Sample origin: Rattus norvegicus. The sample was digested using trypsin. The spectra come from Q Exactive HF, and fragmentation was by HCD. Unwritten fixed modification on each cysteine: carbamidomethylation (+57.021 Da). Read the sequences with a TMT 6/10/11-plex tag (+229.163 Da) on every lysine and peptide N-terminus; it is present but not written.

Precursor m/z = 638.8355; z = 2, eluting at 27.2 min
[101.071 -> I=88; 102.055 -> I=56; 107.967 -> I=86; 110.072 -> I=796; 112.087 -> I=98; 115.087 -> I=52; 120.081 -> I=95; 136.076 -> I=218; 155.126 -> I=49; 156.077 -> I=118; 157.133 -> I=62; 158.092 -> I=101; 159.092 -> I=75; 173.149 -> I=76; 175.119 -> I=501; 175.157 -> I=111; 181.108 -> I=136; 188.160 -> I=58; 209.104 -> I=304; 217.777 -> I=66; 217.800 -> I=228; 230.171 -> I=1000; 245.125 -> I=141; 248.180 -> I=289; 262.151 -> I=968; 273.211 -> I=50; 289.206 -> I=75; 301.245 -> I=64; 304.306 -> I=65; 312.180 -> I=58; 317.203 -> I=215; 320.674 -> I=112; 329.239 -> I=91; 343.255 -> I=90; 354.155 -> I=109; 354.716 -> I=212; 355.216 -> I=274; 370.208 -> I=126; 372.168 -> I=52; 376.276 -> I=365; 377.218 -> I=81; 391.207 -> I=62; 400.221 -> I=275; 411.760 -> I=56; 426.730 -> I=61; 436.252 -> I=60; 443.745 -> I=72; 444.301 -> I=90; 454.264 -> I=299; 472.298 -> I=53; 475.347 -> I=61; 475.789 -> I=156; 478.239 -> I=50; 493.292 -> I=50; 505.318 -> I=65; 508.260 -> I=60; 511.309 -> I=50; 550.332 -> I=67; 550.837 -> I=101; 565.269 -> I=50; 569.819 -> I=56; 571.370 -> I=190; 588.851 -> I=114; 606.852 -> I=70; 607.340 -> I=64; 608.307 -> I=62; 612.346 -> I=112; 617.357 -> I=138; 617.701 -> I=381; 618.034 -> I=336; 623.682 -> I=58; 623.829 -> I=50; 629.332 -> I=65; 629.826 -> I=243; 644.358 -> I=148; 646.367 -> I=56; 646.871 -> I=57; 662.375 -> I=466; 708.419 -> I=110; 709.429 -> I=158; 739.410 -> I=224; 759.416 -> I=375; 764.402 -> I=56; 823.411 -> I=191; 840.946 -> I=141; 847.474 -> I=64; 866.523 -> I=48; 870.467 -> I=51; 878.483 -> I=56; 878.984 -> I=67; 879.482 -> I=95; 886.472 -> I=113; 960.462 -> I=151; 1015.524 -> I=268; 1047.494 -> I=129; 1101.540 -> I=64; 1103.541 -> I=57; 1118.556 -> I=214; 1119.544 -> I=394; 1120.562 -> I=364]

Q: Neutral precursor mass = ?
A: Result 1275.656 Da; calc: (m/z − 1.00728) × 2.

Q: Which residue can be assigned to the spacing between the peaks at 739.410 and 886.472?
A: The gap is 147.062, which matches phenylalanine (F), residue mass 147.068.

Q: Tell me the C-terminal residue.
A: The residue is arginine (R).

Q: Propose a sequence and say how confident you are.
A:
  SHWVFESR (confidence 0.98)

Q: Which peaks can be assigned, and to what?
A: 175.119 is y1, 262.151 is y2, 823.411 is y6, 960.462 is y7, 317.203 is b1, 454.264 is b2, 739.410 is b4, 370.208 is b4^2, 886.472 is b5, 443.745 is b5^2, 1015.524 is b6, 508.260 is b6^2, 158.092 is y1-NH3, 245.125 is y2-NH3, 436.252 is b2-H2O, 289.206 is a1, 612.346 is a3, 629.826 is prec-H2O^2, 102.055 is Imm-E, 110.072 is Imm-H, 112.087 is Imm-R-NH3, 120.081 is Imm-F, 159.092 is Imm-W, 230.171 is intact tag

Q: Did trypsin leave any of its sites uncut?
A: There are none.

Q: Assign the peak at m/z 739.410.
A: Ion: b4. m/z: 739.410. Corresponds to the first 4 residues (SHWV), charge 1+.